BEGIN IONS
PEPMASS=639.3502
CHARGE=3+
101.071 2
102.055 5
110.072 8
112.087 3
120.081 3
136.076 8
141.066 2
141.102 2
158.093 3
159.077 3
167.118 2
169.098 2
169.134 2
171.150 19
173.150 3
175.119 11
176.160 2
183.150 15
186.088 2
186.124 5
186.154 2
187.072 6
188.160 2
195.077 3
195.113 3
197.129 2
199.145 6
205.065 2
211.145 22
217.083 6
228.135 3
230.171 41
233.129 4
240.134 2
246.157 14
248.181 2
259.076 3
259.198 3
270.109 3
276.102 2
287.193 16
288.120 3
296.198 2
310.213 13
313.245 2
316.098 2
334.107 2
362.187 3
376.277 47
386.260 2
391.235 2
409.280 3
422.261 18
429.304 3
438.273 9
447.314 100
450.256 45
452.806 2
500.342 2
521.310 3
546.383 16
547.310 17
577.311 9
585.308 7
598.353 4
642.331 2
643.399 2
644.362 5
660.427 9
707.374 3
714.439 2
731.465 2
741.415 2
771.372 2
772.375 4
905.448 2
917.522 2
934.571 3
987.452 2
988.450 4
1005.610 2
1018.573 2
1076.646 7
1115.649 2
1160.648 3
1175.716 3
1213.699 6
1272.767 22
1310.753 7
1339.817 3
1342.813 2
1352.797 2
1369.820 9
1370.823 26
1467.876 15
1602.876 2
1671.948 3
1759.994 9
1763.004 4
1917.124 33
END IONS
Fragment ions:
447.314	y2+
376.277	y1+
230.171	tag ion
171.150	a2+
546.383	y3+
310.213	internal-VPL
438.273	internal-PLVQ
660.427	y4+
585.308	internal-PLVQM[+15.9949]
199.145	b2+
102.055	imm. E
270.109	internal-GET-H2O
409.280	b4+
429.304	y2-H2O+
288.120	internal-GET
643.399	y4-NH3+
731.465	y5+
296.198	b3+
642.331	internal-PLVQM[+15.9949]G
334.107	internal-M[+15.9949]GE
714.439	y5-NH3+
101.071	imm. Q
316.098	internal-M[+15.9949]GE-H2O
Suggested sequence: VVPLVQM[+15.9949]GETDANVAK[+229.1629]
Assignment confidence: 99%
Also possible: n/a
Molecular formula: C80[13C]4H143N20[15N]O27S | Error: +0.0 ppm | Bond coverage: 8 of 15 | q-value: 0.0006 | Protein: Corrinoid adenosyltransferase MMAB (MMAB, Q96EY8) | Taxon: Homo sapiens | Order not shown by the fragments: V5-D11

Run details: organism=Homo sapiens. Conditions of this sample: strain: iPSC line with NKX2-1 GFP and SFTPC tdTomato reporters; material: iPSC-derived alveolar epithelial type 2 cells; genotype: doxycycline-inducible KRAS G12D in AAVS1; extract: whole proteome; tmt mix: doxycycline vs vehicle. Proteins were cut into peptides with trypsin. Which instrument? Q Exactive HF-X. These are deconvoluted peaks, so an ion of higher charge, the precursor included, can appear at its 1+ m/z.